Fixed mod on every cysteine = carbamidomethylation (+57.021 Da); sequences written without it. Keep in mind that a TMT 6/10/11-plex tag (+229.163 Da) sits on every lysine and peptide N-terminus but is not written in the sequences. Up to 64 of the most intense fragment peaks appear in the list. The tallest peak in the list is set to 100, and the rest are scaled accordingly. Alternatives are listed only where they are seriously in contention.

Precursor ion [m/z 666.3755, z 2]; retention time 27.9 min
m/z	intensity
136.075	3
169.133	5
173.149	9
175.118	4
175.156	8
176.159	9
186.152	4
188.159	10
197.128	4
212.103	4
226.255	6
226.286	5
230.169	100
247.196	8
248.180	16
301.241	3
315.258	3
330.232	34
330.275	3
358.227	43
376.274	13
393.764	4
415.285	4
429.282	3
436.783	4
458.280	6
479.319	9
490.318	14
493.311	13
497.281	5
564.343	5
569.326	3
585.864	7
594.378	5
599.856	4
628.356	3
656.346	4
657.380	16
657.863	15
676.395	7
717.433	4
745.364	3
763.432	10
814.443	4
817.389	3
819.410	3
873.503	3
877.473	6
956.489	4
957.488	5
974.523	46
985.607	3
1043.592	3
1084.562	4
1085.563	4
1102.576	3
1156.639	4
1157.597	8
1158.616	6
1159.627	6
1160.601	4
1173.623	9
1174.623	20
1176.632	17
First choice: QPNSWNK 0.99
PTMs: only the fixed ones
Molecular formula: C54[13C]8H96N14[15N]2O16
Mass error: -2.6 ppm
Intensity explained: 53%
Backbone bonds with an ion: 6 of 6
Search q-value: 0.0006
Organism: Homo sapiens
Marked peaks: whole tag 230.169, a1 330.232, b1 358.227, y1 376.274, y2 490.318, b3 569.326, a4 628.356, b4 656.346, parent-H2O 2+ 657.380, parent-NH3 2+ 657.863, y3 676.395, y4 763.432, y5 877.473, b6 956.489, y6-NH3 957.488, y6 974.523

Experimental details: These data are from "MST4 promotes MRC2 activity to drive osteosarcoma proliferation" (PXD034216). Sample from Homo sapiens. The sample: strain: SaOS-2; material: osteosarcoma cells; tmt mix: MST4 overexpression and empty vector control, three replicates each. Digestion was done with trypsin. Instrument = Orbitrap Fusion; fragmentation = HCD.